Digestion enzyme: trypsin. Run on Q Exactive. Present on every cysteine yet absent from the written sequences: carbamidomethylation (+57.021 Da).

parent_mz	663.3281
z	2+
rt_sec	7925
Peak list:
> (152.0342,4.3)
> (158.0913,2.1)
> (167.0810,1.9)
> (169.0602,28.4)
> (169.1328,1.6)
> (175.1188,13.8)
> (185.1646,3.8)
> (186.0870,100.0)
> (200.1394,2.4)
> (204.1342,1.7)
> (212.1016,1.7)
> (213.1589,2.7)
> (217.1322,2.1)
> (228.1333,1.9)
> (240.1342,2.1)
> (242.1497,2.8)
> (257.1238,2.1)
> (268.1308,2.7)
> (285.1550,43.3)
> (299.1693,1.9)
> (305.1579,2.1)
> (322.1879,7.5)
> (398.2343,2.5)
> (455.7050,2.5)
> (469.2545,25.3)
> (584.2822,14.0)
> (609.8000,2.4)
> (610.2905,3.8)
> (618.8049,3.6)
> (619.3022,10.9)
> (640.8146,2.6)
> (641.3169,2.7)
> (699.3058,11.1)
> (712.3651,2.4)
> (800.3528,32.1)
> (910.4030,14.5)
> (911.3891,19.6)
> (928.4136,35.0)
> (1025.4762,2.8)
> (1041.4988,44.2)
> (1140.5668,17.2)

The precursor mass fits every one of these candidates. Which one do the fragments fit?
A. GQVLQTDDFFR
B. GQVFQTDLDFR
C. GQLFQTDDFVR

Best fit: A

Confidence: secure
Identified fragments: a2 = 158.0913, b2-NH3 = 169.0602, y1 = 175.1188, internal-VL-CO = 185.1646, b2 = 186.0870, internal-QV-CO = 200.1394, internal-VL = 213.1589, internal-QV = 228.1333, internal-LQ = 242.1497, b3-NH3 = 268.1308, b3 = 285.1550, y2-NH3 = 305.1579, y2 = 322.1879, b4 = 398.2343, y7-H2O^2 = 455.7050, y3 = 469.2545, y4 = 584.2822, y5 = 699.3058, y6 = 800.3528, y7-H2O = 910.4030, y7-NH3 = 911.3891, y7 = 928.4136, y8 = 1041.4988, y9 = 1140.5668